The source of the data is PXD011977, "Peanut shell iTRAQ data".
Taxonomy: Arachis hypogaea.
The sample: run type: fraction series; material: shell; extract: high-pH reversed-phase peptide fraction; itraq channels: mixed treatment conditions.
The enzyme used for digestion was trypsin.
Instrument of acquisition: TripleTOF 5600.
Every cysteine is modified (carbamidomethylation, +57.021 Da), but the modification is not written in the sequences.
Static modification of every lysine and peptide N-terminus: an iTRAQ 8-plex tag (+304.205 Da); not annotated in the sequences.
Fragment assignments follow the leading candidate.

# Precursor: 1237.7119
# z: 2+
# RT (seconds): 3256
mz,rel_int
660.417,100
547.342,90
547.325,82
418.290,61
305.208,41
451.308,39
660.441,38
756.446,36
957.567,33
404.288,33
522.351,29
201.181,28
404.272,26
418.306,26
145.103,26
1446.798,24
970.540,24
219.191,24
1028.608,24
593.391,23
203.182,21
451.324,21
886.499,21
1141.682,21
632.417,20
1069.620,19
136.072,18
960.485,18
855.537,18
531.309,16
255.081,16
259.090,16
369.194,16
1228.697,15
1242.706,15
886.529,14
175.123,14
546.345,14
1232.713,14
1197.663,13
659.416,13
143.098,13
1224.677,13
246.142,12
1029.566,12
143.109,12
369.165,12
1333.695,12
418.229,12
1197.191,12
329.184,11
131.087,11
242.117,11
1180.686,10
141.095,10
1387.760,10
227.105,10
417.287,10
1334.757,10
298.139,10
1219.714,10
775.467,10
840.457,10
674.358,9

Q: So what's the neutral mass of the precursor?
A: The value is 2473.409 Da, the product of (m/z − 1.00728) and 2.

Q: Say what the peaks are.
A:
451.32,y1 +K
522.35,y2 +A
593.39,y3 +A
756.45,y4 +Y
855.54,y5 +V
970.54,y6 +D
1069.62,y7 +V
1446.80,y10 +ITY
418.29,b1 +I
547.34,b2 +E
660.42,b3 +L
886.53,b5 +PE
957.57,b6 +A
1028.61,b7 +A
1141.68,b8 +I
1242.71,b9 +T
1387.76,b10-H2O
632.42,a3
1228.70,precursor-H2O++
227.11,int. PE
298.14,int. PEA

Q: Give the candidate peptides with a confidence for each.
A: IELPEAAITYVDVYAAK [0.99]

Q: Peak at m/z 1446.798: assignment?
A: m/z 1446.798, ion y10, the last 10 residues (ITYVDVYAAK), charge 1+.